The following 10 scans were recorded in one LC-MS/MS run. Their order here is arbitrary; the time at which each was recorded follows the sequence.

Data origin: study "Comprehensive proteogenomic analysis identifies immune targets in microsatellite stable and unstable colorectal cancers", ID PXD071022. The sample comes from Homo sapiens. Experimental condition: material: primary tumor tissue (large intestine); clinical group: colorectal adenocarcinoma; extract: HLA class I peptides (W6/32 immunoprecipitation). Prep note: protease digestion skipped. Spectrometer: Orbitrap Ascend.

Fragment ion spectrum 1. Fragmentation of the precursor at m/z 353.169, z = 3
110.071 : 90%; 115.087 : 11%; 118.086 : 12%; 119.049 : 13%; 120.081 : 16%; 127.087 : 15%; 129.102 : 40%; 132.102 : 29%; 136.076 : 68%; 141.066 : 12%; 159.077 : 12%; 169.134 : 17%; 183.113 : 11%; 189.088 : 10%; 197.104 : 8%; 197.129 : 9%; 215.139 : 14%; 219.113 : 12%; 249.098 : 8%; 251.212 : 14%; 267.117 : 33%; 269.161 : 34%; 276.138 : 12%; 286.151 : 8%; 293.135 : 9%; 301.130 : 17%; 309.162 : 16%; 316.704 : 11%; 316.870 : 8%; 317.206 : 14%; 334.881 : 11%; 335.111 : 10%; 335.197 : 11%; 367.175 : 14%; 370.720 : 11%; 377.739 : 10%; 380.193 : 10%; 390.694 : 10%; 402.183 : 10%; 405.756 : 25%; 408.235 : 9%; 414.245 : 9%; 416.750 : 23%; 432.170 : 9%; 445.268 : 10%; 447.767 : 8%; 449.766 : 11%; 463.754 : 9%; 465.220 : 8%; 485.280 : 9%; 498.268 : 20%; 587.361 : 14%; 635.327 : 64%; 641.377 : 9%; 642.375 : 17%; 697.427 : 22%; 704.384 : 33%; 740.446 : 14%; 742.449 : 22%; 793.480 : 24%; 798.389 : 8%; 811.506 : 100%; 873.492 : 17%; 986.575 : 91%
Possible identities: {"GAMYHTQHL": "high"}
Fragment annotation:
immonium H: 110.071
y1: 132.102
immonium Y: 136.076
y2: 269.161
y5-H2O++: 309.162
internal HTQ: 367.175
y3-NH3: 380.193
y6-H2O++: 390.694
internal MYH: 432.170
y7++: 465.220
y4: 498.268
y5: 635.327
y6: 798.389
tR = 33.6 min

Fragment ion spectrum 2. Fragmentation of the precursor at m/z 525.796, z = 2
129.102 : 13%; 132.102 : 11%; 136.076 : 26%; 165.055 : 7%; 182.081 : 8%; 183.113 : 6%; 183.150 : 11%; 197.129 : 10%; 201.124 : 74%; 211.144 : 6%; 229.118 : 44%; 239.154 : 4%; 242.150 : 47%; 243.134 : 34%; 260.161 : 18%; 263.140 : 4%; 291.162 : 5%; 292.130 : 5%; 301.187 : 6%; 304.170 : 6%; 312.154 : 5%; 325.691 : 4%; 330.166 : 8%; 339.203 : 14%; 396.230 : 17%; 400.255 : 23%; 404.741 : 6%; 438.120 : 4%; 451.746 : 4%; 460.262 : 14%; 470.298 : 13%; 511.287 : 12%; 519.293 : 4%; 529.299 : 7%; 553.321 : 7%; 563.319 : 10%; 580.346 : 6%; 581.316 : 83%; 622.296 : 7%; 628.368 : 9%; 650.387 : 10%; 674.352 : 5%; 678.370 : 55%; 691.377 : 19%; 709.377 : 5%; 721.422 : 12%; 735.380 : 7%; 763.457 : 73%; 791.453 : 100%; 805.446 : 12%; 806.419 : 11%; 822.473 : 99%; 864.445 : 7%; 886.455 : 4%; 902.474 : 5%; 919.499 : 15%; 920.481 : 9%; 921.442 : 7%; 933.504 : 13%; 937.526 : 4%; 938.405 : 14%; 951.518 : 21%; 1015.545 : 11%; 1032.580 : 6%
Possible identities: {"VETAKVYQL": "high"}
Fragment annotation:
y1: 132.102
immonium Y: 136.076
a2: 201.124
b2: 229.118
y2-H2O: 242.150
y2-NH3: 243.134
y2: 260.161
internal TAK: 301.187
b3-H2O: 312.154
b3: 330.166
internal TAKV: 400.255
b5-H2O: 511.287
internal KVYQ: 519.293
b5: 529.299
b6: 628.368
y5: 650.387
y6: 721.422
y7-NH3: 805.446
y7: 822.473
y8-H2O: 933.504
y8: 951.518
Another precursor seems to contribute: APRAGQPLQL, charge 2, m/z 525.81; its peaks: y4 470.298, b6 581.316, b7 678.370, b8 791.453
tR = 56.6 min

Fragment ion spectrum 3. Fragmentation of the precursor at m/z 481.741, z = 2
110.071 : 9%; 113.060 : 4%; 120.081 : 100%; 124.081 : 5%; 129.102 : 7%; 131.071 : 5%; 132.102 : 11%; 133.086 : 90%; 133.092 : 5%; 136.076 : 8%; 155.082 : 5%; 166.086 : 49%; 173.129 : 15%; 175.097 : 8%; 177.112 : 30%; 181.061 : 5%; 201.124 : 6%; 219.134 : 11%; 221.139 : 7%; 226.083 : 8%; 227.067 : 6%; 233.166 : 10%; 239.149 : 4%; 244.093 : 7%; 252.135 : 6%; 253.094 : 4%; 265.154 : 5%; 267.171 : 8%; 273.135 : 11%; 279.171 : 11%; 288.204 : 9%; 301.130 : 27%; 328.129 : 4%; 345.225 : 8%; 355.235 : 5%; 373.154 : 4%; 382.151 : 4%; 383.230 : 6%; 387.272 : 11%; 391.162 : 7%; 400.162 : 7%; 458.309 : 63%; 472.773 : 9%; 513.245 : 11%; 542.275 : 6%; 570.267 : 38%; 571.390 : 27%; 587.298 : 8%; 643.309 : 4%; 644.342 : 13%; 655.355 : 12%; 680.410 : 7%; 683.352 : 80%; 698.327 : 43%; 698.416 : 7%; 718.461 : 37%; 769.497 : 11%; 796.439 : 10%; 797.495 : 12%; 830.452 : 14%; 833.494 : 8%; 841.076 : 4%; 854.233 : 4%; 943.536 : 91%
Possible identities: {"HDFLGQVF": "high"}
Fragment annotation:
immonium H: 110.071
immonium F: 120.081
y1: 166.086
b2: 253.094
y2: 265.154
b3-H2O: 382.151
b3: 400.162
b4: 513.245
a5: 542.275
b5: 570.267
b6: 698.327
Another precursor seems to contribute: QDFLAVRL, charge 2, m/z 481.28; its peaks: y1 132.102, b2 244.093, y2 288.204, y3 387.272, b3 391.162, y4 458.309, y5 571.390, y6 718.461, b7 830.452, y7 833.494
tR = 94.2 min

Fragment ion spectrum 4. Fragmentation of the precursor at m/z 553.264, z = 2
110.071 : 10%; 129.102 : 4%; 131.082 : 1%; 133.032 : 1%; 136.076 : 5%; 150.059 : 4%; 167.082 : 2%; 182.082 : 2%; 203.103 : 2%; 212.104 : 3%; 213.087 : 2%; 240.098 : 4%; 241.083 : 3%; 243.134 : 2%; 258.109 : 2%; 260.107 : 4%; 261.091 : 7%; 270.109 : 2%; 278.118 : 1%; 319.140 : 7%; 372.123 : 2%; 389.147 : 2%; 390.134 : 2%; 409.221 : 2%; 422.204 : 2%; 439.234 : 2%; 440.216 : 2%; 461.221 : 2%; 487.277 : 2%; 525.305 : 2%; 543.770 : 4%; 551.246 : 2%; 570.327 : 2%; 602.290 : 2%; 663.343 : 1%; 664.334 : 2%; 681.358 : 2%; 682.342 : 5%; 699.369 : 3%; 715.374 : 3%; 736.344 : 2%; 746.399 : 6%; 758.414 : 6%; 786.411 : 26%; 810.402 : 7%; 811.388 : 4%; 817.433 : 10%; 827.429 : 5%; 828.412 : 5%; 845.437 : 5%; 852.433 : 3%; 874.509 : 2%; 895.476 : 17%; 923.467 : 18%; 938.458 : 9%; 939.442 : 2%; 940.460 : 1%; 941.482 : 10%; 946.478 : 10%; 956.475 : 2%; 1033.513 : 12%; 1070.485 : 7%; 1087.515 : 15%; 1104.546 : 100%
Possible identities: {"QEKAIEEQM": "high"}
Fragment annotation:
y1: 150.059
b2-H2O: 240.098
b2-NH3: 241.083
b2: 258.109
y2-H2O: 260.107
y2-NH3: 261.091
y2: 278.118
y3-H2O: 389.147
y3-NH3: 390.134
b4-H2O: 439.234
b4-NH3: 440.216
b5: 570.327
b6-H2O: 681.358
b6-NH3: 682.342
b6: 699.369
b7-H2O: 810.402
b7-NH3: 811.388
b7: 828.412
b8-H2O: 938.458
b8-NH3: 939.442
b8: 956.475
Another precursor seems to contribute: ASEASRLAHY, charge 2, m/z 552.78; its peaks: y1 182.082, y2 319.140, b6 602.290, b7 715.374, y6 746.399, b8 786.411, y7 817.433, b9 923.467, y8 946.478, y9 1033.513
tR = 35.2 min

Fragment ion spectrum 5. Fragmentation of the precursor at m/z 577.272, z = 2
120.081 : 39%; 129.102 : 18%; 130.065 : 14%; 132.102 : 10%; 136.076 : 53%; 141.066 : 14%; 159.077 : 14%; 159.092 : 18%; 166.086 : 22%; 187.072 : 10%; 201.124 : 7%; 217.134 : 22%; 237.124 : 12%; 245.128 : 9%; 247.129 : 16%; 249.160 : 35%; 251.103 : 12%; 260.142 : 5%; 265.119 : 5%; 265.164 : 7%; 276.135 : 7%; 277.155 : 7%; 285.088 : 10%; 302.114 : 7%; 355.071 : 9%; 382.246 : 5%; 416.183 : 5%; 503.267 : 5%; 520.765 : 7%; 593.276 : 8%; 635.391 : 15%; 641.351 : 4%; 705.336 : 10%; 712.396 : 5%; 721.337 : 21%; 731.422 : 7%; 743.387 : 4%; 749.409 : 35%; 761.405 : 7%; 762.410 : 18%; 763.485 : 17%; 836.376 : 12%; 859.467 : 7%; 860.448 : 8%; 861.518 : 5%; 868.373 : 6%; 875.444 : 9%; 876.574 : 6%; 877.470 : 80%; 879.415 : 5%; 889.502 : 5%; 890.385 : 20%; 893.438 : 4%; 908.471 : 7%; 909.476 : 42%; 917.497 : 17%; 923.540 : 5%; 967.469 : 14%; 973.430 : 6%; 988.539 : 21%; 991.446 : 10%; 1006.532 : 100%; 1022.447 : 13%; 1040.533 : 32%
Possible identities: {"GEMKFQWDL": "high"}
Fragment annotation:
immonium F: 120.081
y1: 132.102
a2: 159.077
immonium W: 159.092
b2: 187.072
y2: 247.129
b5: 593.276
b6: 721.337
b7-NH3: 890.385
y7: 967.469
b8: 1022.447
Another precursor seems to contribute: IYQGRLWAF, charge 2, m/z 577.31; its peaks: y1 166.086, y2 237.124, b2 277.155, b6 731.422, y6 749.409, y7 877.470, b7 917.497, b8 988.539, y8 1040.533
tR = 102.4 min

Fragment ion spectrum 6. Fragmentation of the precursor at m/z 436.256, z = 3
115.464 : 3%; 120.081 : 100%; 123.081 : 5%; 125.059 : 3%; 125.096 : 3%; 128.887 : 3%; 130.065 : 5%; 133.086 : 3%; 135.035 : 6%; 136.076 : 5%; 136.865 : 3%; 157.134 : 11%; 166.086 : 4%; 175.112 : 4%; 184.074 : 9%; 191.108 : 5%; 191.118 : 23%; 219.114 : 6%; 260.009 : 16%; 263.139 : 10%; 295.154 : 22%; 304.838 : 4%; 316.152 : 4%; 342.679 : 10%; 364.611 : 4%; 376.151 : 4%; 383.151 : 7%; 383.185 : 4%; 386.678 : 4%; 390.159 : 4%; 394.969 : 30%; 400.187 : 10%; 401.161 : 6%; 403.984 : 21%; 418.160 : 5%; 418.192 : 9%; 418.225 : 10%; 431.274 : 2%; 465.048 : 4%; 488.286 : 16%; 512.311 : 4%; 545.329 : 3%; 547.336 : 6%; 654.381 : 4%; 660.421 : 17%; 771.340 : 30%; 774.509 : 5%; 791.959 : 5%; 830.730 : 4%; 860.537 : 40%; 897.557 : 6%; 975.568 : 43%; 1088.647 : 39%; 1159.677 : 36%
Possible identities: {"FAIDSILRKPF": "high"}
Fragment annotation:
immonium F: 120.081
y1: 166.086
a2: 191.118
b2: 219.114
y2: 263.139
internal IDS: 316.152
y8++: 488.286
y4: 547.336
y5: 660.421
y7: 860.537
y8: 975.568
y9: 1088.647
y10: 1159.677
tR = 104.9 min

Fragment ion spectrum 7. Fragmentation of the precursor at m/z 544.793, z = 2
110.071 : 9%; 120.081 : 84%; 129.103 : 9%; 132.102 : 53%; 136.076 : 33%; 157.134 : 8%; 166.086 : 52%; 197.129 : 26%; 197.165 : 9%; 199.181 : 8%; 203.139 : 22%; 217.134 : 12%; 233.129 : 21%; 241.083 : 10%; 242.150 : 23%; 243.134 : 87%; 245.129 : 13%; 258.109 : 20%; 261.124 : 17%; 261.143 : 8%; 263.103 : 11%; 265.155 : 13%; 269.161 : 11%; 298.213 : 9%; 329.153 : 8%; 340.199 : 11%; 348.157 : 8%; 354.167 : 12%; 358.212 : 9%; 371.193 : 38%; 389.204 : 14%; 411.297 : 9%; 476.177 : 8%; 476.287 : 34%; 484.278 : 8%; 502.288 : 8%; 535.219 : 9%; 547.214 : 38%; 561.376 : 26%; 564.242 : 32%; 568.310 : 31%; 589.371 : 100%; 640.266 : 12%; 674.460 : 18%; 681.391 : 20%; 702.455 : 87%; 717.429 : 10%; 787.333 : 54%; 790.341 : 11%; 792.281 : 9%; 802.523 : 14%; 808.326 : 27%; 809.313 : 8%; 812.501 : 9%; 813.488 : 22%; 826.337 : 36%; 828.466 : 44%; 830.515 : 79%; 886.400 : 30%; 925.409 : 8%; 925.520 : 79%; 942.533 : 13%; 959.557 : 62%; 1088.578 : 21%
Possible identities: {"YPFIIDAHL": "high"}
Fragment annotation:
immonium H: 110.071
immonium F: 120.081
y1: 132.102
immonium Y: 136.076
a2: 233.129
b2: 261.124
y2: 269.161
y3: 340.199
internal PFI: 358.212
y5: 568.310
y6: 681.391
y7: 828.466
y8: 925.520
p: 1088.578
tR = 104.7 min

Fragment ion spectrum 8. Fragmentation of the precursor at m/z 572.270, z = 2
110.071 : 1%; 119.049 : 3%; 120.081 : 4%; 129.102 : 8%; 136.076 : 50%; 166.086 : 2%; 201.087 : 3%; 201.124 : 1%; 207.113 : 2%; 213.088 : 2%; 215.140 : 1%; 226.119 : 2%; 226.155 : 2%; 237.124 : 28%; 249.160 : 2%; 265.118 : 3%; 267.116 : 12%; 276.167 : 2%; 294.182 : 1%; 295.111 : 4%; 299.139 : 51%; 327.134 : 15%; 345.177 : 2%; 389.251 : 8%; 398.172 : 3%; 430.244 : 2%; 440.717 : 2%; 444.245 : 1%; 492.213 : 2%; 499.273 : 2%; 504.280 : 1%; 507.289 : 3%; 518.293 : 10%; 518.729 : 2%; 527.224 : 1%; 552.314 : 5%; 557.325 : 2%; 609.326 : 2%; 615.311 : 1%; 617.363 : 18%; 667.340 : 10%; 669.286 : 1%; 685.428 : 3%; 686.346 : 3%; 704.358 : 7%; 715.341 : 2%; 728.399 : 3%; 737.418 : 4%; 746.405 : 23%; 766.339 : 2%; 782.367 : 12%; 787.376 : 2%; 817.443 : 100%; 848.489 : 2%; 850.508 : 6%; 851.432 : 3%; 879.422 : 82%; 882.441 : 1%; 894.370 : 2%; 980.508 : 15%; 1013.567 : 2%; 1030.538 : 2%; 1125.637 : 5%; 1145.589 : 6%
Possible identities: {"TYPDDTYRL": "high"}
Fragment annotation:
immonium Y: 136.076
a2: 237.124
b2: 265.118
y4: 552.314
y5: 667.340
y6: 782.367
y7: 879.422
Another precursor seems to contribute: YYAEVETRI, charge 2, m/z 572.29; its peaks: b2 327.134, y3 389.251, b3 398.172, y4 518.293, y5 617.363, y6 746.405, y7 817.443, y8 980.508
tR = 62.3 min

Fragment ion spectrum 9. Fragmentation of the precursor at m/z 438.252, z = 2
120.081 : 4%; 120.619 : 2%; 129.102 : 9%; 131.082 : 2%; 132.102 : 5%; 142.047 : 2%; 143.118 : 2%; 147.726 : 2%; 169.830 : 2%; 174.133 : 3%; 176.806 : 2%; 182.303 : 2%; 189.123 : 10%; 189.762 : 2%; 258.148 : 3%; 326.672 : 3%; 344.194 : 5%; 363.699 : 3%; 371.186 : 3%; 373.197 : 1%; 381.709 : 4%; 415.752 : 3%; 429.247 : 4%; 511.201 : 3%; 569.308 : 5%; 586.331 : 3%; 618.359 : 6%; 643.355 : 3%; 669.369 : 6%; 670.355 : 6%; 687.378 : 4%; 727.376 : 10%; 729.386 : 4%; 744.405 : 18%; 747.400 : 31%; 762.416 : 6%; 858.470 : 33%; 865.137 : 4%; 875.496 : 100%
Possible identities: {"KERTATGL": "high"}
Fragment annotation:
y1: 132.102
y2: 189.123
b2: 258.148
b6++: 344.194
b7-H2O++: 363.699
p-H2O++: 429.247
b5-NH3: 569.308
b5: 586.331
y6: 618.359
b6-H2O: 669.369
b6-NH3: 670.355
b6: 687.378
b7-NH3: 727.376
y7-H2O: 729.386
b7: 744.405
y7: 747.400
p: 875.496
tR = 16.4 min

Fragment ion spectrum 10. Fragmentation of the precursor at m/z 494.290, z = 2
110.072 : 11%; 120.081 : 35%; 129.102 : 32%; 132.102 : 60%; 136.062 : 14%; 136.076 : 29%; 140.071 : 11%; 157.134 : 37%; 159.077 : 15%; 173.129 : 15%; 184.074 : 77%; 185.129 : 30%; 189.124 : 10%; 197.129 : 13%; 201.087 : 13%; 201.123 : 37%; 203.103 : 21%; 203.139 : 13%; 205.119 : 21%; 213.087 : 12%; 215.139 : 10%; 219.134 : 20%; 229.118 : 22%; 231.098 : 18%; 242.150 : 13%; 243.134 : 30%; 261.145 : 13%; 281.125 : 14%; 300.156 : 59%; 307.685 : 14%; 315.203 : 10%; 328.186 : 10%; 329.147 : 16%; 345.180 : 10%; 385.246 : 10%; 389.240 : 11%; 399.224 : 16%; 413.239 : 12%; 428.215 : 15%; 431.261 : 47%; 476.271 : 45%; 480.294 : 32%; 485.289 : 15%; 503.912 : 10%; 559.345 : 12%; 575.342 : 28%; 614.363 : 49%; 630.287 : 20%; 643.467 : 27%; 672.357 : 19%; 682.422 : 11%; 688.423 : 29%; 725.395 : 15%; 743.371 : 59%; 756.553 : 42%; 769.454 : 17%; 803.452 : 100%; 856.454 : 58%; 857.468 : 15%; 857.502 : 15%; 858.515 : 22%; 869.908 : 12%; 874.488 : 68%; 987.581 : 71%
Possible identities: {"IADLVSKEL": "high"}
Fragment annotation:
y1: 132.102
a2: 157.134
b2: 185.129
y2-H2O: 243.134
y2: 261.145
b3: 300.156
internal VSK: 315.203
internal DLV: 328.186
internal SKE: 345.180
a4: 385.246
y3: 389.240
internal ADLV: 399.224
b4: 413.239
y4: 476.271
p-H2O++: 485.289
y5: 575.342
y6: 688.423
y7: 803.452
y8-NH3: 857.468
y8: 874.488
tR = 69.0 min